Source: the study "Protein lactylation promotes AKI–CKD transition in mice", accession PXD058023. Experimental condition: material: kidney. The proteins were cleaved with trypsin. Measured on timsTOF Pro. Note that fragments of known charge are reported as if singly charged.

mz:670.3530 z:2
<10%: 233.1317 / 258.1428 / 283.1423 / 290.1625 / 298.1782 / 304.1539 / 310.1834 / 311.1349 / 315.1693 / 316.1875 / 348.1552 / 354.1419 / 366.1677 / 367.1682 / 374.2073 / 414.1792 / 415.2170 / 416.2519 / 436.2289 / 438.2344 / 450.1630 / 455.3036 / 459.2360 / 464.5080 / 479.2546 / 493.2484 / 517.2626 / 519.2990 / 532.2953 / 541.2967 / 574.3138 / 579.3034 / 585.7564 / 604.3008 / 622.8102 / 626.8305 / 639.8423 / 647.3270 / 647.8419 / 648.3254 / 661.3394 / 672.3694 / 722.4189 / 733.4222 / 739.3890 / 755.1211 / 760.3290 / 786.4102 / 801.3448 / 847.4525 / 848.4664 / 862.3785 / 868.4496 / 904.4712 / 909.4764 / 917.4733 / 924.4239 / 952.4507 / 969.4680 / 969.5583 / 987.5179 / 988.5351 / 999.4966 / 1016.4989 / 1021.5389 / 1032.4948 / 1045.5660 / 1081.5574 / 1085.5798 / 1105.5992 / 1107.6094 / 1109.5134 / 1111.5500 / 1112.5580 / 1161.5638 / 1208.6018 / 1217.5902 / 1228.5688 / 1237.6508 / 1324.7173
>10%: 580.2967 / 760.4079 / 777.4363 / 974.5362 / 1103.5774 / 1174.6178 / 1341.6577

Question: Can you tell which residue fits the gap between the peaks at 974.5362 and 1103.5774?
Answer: Spacing 129.0412 -> glutamate (E), residue mass 129.0426.

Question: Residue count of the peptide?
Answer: It has 12 residues.

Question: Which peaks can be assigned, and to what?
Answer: 366.1677 y(3), 580.2967 y(4), 847.4525 y(7), 904.4712 y(8), 436.2289 b(4), 493.2484 b(5), 647.3270 b(7), 760.4079 b(8), 974.5362 b(9), 1103.5774 b(10), 1174.6178 b(11), 348.1552 y(3)-H2O, 290.1625 b(3)-H2O, 479.2546 b(9)-NH3(2+), 1085.5798 b(10)-H2O, 579.3034 b(11)-NH3(2+), 661.3394 p-H2O(2+), 415.2170 internal K[hydroxyisobutyryl]EA

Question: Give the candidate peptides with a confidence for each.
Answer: VHAQGPGLK[hydroxyisobutyryl]EAF (90%)

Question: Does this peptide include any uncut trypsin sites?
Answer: Missed cleavages: none.